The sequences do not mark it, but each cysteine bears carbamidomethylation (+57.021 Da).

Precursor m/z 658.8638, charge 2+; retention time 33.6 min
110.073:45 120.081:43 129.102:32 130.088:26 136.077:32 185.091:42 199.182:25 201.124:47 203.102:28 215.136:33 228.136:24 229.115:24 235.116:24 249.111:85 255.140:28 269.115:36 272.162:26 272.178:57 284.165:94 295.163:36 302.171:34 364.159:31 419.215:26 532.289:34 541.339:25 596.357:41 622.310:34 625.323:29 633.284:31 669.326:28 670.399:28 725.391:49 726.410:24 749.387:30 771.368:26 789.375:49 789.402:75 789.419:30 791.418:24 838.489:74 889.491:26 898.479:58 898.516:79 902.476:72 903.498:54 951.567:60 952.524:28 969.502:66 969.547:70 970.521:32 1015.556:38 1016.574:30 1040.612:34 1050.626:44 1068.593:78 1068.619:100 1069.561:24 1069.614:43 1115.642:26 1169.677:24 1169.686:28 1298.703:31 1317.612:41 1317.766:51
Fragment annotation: y4 532.289, y6 +EQ 789.402, y7 +L 902.476, y8 +L 1015.556, b2 +TT 203.102, b3 +V 302.171, b8 898.516, y6-CH4SO 725.391, y6-H2O 771.368, y9-CH4SO 1050.626, b2-H2O 185.091, b3-H2O 284.165
Proposed peptides: {"TTVLLEQLM(ox)PR": "very strong"}
PTMs: oxidation on M9; Elemental formula: C57H101N15O18S; Calculated monoisotopic mass: 1315.7170 Da; Intensity explained: 23%; Cleavages seen: 6 of 10; Neutral mass: 1315.713 Da

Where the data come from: Sample: Schistosoma haematobium. Recorded for this sample: strain: Egyptian strain. Digestion: trypsin. The spectra were recorded on TripleTOF 5600.